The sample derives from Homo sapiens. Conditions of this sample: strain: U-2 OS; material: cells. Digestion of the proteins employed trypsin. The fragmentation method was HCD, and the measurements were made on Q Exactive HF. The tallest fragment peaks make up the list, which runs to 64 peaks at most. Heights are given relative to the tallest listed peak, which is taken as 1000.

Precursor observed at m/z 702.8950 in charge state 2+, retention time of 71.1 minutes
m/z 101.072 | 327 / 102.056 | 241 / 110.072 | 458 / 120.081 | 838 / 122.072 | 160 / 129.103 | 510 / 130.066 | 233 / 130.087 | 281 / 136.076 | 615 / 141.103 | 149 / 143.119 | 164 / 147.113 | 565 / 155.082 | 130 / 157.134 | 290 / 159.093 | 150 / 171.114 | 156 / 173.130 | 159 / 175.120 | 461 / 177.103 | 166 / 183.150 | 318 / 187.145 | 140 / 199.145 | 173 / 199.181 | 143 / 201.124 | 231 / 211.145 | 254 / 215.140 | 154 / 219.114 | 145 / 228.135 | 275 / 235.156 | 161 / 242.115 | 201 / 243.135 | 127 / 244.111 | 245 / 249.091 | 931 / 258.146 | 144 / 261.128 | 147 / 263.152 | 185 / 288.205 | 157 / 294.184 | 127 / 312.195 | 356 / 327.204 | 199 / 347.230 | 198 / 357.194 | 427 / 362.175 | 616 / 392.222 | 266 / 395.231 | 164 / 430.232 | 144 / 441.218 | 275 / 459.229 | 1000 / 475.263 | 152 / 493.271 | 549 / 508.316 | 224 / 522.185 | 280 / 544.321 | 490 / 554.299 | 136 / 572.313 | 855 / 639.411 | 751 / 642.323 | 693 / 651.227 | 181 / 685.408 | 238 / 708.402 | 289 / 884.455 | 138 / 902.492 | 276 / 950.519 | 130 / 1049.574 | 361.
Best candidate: LNQVELPHWLR (fairly high, 90%)
PTMs: none
Molecular formula: C65H101N19O16
Mass error: +5.7 ppm
Share of listed intensity explained: 14%
Bonds covered: 6 of 10
Protein: Phosphatidylserine decarboxylase proenzyme, mitochondrial (PISD, Q9UG56)
Species: Homo sapiens
Stretches of unproven order: L1-N2, E5-L6, P7-W9
Ions assigned: immonium Q 101.072 | immonium E 102.056 | immonium H 110.072 | immonium W 159.093 | y1 175.120 | b2 228.135 | y2 288.205 | y5 708.402 | y7 950.519 | y8 1049.574